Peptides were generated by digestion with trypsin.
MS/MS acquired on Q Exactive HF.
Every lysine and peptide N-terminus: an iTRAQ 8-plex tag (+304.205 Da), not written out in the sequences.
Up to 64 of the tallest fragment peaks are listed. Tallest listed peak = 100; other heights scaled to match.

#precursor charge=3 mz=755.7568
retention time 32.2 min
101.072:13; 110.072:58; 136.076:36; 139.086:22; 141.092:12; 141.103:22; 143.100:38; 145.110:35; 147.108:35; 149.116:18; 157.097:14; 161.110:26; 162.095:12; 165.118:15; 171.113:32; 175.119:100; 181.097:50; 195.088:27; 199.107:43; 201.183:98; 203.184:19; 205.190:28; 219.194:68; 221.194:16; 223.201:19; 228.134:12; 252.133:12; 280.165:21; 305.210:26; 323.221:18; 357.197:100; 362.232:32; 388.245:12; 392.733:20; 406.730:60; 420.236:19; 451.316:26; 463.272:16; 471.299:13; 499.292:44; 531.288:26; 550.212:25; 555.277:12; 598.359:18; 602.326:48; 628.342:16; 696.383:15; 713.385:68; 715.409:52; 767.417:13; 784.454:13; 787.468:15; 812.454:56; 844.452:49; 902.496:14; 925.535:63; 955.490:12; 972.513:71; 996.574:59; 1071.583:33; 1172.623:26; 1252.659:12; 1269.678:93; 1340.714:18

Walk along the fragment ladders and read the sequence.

The precursor is at m/z 755.7568, its charge is 3+, and its neutral mass is 2264.249 Da.

y series, C-terminal residue first, counted from water plus a proton (19.018):
y1 175.119: +156.101 = R
y ion 531.288: +356.169 = a stretch that the mass alone does not identify
y ion 602.326: +71.038 = A
y ion 715.409: +113.083 = L/I
y ion 844.452: +129.043 = E
y ion 972.513: +128.061 = Q
y ion 1071.583: +99.070 = V
y ion 1172.623: +101.040 = T
y ion 1269.678: +97.055 = P
y ion 1340.714: +71.036 = A
Step from the final y ion to the whole peptide (MH+): 924.54 = a stretch that the mass alone does not identify

b-ion series, N-terminus onward, starting at 1.007 (a proton):
b1 362.232: +361.225 = G with the terminal +304.21
b2 499.292: +137.060 = H
b3 598.359: +99.067 = V
b4 713.385: +115.026 = D
b5 812.454: +99.069 = V
b6 925.535: +113.081 = L/I
b7 996.574: +71.039 = A

What the steps support is GHVDVLAPTVQELA{356.169}R; they leave the rest open. I and L are not distinguished.

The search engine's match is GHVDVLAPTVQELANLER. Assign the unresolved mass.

NLE accounts for the 356.169 gap (calc. 356.170).
Peptide mass: 2264.243 Da (calculated).

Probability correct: 99%
Peak annotations:
y1	175.119
y4	531.288
y5	602.326
y6	715.409
y7	844.452
y8	972.513
y9	1071.583
y10	1172.623
y11	1269.678
y12	1340.714
b1	362.232
b2	499.292
b3	598.359
b4	713.385
b4++	357.197
b5	812.454
b5++	406.730
b6	925.535
b6++	463.272
b7	996.574
y8-NH3	955.490
y11-NH3	1252.659
b12-NH3++	767.417
a2	471.299
internal PT-CO	171.113
internal PT-H2O	181.097
internal PT	199.107
internal VQ	228.134
internal PTVQE	555.277
immonium Q	101.072
immonium H	110.072
intact tag	305.210